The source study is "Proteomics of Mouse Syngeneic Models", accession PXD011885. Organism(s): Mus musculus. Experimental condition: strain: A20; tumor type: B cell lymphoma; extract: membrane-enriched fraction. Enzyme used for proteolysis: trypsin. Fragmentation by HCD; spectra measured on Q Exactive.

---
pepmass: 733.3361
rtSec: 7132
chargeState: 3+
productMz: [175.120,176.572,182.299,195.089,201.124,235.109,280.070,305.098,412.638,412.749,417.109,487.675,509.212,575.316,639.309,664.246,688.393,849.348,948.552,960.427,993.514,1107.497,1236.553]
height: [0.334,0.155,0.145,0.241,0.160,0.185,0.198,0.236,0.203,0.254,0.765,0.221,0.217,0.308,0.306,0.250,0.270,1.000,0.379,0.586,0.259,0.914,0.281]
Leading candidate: GHAADGPENLEFSSFMFWR, 90%
Elemental formula: C100H136N26O29S
Calculated mass: 2196.9687 Da
Matched intensity: 44%
From protein: RNA-binding protein NOB1 (Nob1, Q8BW10)
Residues: 144-162
Organism: Mus musculus
Precursor neutral mass: 2196.986 Da
Fragment assignments:
- 175.120: y1
- 195.089: b2
- 235.109: int(FS)
- 509.212: b6
- 639.309: y4
- 849.348: b9
- 1107.497: y8
- 1236.553: y9